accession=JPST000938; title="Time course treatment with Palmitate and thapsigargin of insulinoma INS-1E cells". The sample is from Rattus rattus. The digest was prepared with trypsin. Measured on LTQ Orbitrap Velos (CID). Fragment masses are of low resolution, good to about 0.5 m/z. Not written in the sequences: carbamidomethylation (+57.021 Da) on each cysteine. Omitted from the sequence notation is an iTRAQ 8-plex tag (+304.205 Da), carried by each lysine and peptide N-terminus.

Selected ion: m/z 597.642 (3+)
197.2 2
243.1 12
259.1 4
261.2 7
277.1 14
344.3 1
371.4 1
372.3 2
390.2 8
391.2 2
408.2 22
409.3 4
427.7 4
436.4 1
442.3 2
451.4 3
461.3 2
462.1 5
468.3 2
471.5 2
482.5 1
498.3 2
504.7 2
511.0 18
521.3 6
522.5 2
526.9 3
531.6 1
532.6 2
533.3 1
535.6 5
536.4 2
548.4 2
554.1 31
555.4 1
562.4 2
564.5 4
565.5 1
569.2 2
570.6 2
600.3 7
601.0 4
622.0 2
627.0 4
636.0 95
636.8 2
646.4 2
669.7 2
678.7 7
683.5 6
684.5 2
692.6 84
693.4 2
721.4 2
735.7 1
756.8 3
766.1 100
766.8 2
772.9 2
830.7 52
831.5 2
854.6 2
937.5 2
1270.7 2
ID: HLEGLSEEAIM[Oxidation]EL [99%]
Modified residues: oxidation on M11
Elemental formula: C70[13C]7H127N18[15N]O27S
Monoisotopic mass: 1789.9075 Da
Source protein: Phosphoglycerate mutase 1 (Pgam1, P25113)
Measured neutral mass: 1789.904 Da
Ion assignments:
* 243.1 = y(2)-H2O
* 261.2 = y(2)
* 390.2 = y(3)-H2O
* 391.2 = y(3)-H2O iso1
* 408.2 = y(3)
* 409.3 = y(3) iso1
* 427.7 = b(5)^2
* 442.3 = b(1)
* 521.3 = y(4)
* 526.9 = b(7)-H2O^2
* 600.3 = b(8)^2
* 627.0 = b(9)-H2O^2
* 636.0 = b(9)^2
* 683.5 = b(10)-H2O^2
* 692.6 = b(10)^2
* 721.4 = y(6)
* 766.1 = b(11)^2
* 830.7 = b(12)^2
* 854.6 = b(5)
* 937.5 = y(8)